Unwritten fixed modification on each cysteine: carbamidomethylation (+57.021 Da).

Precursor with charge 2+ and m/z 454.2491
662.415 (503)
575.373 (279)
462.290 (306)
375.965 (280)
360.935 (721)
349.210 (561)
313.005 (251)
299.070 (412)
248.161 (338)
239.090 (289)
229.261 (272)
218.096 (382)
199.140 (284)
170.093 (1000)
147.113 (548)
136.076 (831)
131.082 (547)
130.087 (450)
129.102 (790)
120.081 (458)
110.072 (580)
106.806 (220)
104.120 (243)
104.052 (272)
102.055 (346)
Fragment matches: 104.052 is immonium M, 129.102 is y1-H2O+, 130.087 is y1-NH3+, 147.113 is y1+, 218.096 is a2+, 248.161 is y2+, 349.210 is y3+, 462.290 is y4+, 575.373 is y5+, 662.415 is y6+
Match: NMSIITTK
Certainty: firm, 99%
PTMs: none
Calculated monoisotopic mass: 906.4845 Da
Precursor mass error: -0.9 ppm
Bonds covered: 6 of 7
Precursor neutral mass: 906.484 Da
Residues the ladder does not order: N1-M2

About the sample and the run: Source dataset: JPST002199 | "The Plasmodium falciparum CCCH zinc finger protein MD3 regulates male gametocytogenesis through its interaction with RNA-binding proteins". Conditions of this sample: organism: Plasmodium falciparum. Protease: trypsin. Fragmentation: HCD.